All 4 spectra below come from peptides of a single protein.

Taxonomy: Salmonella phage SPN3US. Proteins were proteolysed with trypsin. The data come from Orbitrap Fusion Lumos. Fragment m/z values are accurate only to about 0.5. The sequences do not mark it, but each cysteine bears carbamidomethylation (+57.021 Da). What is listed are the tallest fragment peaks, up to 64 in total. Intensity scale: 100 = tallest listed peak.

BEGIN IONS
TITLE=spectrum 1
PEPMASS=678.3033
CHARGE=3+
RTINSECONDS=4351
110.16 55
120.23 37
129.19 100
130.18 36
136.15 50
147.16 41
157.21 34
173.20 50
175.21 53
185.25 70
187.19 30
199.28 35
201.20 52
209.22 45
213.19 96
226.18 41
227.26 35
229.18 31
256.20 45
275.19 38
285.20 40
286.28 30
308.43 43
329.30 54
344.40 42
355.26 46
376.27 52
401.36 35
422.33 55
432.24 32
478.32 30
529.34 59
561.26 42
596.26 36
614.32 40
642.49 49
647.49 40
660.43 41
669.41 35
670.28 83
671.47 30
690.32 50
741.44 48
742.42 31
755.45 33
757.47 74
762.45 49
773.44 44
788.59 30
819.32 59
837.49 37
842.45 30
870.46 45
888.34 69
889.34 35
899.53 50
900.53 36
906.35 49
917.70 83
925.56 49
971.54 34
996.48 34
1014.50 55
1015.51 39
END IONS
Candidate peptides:
#1 HM(+15.99)FEEESLDGTATFFGAK (prob. 99%)
Identified fragments:
- imm(H), 110.16
- imm(F), 120.23
- y1, 147.16
- y3, 275.19
- b2 or y5(2+), 285.20
- y4, 422.33
- b3, 432.24
- b4, 561.26
- b10(2+), 596.26
- y6, 670.28
- y6 isotope, 671.47
- b5, 690.32
- y7, 741.44
- b6, 819.32
- y8, 842.45
- y9, 899.53
- y9 isotope, 900.53
- b7, 906.35
- y10, 1014.50
- y10 isotope, 1015.51

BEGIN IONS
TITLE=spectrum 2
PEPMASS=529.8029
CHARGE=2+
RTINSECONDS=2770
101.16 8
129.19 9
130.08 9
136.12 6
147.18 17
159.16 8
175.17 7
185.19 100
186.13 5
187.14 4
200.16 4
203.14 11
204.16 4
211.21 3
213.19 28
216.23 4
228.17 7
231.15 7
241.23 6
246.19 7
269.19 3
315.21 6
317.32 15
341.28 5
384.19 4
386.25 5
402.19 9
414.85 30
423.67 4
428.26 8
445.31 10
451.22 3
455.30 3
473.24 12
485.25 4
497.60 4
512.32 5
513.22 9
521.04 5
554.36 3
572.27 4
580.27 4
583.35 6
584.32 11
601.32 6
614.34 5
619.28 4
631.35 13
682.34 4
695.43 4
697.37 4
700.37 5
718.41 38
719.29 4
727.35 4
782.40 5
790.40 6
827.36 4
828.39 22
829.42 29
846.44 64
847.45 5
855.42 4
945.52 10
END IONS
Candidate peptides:
#1 LVQSWQAVK (prob. 99%)
Identified fragments:
- y1-H2O, 129.19
- y1-NH3, 130.08
- y1, 147.18
- imm(W), 159.16
- a2, 185.19
- b2, 213.19
- y2-H2O, 228.17
- y2, 246.19
- y3, 317.32
- b3, 341.28
- y7-H2O(2+), 414.85
- y4, 445.31
- y8(2+), 473.24
- y5, 631.35
- y6-H2O, 700.37
- y6, 718.41
- y6 isotope, 719.29
- y7-H2O, 828.39
- y7-NH3, 829.42
- y7, 846.44
- y7 isotope, 847.45
- y8, 945.52

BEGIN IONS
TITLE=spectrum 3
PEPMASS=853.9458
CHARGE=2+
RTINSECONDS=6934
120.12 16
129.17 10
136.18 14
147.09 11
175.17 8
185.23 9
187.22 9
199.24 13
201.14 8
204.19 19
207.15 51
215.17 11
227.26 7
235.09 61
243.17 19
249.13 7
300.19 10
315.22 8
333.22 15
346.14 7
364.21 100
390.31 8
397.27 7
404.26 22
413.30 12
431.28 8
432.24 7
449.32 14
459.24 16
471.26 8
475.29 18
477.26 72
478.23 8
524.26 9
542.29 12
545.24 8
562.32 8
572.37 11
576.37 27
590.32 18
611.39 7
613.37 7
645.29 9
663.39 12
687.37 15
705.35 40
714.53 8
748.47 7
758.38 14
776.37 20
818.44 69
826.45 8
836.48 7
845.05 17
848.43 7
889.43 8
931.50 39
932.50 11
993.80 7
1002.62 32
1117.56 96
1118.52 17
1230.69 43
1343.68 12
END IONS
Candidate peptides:
#1 SFELIDAILETAAEGK (prob. 99%)
Identified fragments:
- imm(F), 120.12
- y1-H2O, 129.17
- y1, 147.09
- y2-NH3, 187.22
- y2, 204.19
- a2, 207.15
- b2, 235.09
- y3-H2O, 315.22
- y3, 333.22
- b3-H2O, 346.14
- b3, 364.21
- y4, 404.26
- a4, 449.32
- b4-H2O, 459.24
- y5, 475.29
- b4, 477.26
- b4 isotope, 478.23
- a5, 562.32
- b5-H2O, 572.37
- y6, 576.37
- b5, 590.32
- y13-H2O(2+), 663.39
- b6-H2O or y7-H2O, 687.37
- y7 or b6, 705.35
- a7, 748.47
- b7-H2O, 758.38
- b7, 776.37
- y8, 818.44
- precursor-H2O(2+), 845.05
- b8, 889.43
- y9, 931.50
- y9 isotope, 932.50
- y10, 1002.62
- y11, 1117.56
- y11 isotope, 1118.52
- y12, 1230.69
- y13, 1343.68

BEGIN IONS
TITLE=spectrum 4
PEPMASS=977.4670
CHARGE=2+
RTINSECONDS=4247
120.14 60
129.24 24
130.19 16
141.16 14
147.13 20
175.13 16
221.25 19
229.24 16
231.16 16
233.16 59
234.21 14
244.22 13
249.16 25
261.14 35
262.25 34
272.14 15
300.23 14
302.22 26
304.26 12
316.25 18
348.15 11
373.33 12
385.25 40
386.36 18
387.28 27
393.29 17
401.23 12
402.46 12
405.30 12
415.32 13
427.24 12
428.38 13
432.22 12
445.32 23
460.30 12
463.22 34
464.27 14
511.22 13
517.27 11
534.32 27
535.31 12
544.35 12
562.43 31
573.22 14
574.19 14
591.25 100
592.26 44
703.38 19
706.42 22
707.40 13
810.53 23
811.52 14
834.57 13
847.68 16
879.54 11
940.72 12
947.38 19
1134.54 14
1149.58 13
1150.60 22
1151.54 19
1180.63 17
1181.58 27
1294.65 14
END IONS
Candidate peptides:
#1 FLSDVVCADLKDPTMDK (prob. 99%)
Identified fragments:
- y1, 147.13
- a2, 233.16
- y2-H2O or b2-NH3, 244.22
- b2, 261.14
- b3, 348.15
- y3, 393.29
- b4-H2O, 445.32
- b4, 463.22
- b4 isotope, 464.27
- a5, 534.32
- b5-H2O, 544.35
- b5, 562.43
- y5-H2O, 573.22
- y5, 591.25
- y5 isotope, 592.26
- y6, 706.42
- y6 isotope, 707.40
- y7, 834.57
- y15(2+), 847.68
- y8, 947.38

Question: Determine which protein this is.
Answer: Uncharacterized protein (SPN3US_0032, G5DEC5).

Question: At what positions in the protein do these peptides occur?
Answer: SFELIDAILETAAEGK (95-110), FLSDVVCADLKDPTMDK (120-136), LVQSWQAVK (138-146), HMFEEESLDGTATFFGAK (185-202).

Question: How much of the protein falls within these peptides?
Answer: 60 of 455 residues; coverage 13%.